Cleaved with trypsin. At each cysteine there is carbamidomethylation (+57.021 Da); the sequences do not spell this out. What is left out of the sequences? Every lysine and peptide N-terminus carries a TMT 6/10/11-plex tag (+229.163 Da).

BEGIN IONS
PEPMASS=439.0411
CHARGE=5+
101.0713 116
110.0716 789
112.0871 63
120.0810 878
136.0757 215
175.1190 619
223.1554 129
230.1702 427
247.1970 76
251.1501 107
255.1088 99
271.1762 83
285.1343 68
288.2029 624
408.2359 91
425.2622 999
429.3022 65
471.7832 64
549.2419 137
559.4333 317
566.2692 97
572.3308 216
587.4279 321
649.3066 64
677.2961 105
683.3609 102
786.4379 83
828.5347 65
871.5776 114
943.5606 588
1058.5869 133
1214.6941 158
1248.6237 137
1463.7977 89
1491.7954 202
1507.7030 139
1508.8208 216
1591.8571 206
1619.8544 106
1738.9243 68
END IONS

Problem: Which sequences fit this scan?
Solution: KPSGDDRYNQFHIR
Confidence: 99%

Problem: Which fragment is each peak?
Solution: Imm-Q at 101.0713, Imm-H at 110.0716, Imm-R-NH3 at 112.0871, Imm-F at 120.0810, Imm-Y at 136.0757, y1+ at 175.1190, internal HI-CO at 223.1554, intact tag at 230.1702, internal HI at 251.1501, y2-NH3+ at 271.1762, internal FH at 285.1343, y2+ at 288.2029, y3-NH3+ at 408.2359, y3+ at 425.2622, internal DRYN at 549.2419, a1+ at 559.4333, y4+ at 572.3308, b1+ at 587.4279, y5-NH3+ at 683.3609, b4+ at 828.5347, b5+ at 943.5606, b6+ at 1058.5869, b7+ at 1214.6941, y9+ at 1248.6237, a9+ at 1463.7977, b9+ at 1491.7954, y12+ at 1507.7030, a10+ at 1591.8571, b10+ at 1619.8544

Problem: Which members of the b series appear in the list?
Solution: b1, b4, b5, b6, b7, b9 and b10.

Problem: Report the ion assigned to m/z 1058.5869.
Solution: Peak at m/z 1058.5869, assigned b6+: the first 6 residues (KPSGDD), charge 1+.

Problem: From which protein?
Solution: Interleukin-1 receptor-associated kinase 4 (IRAK4, Q9NWZ3), residues 41 to 54.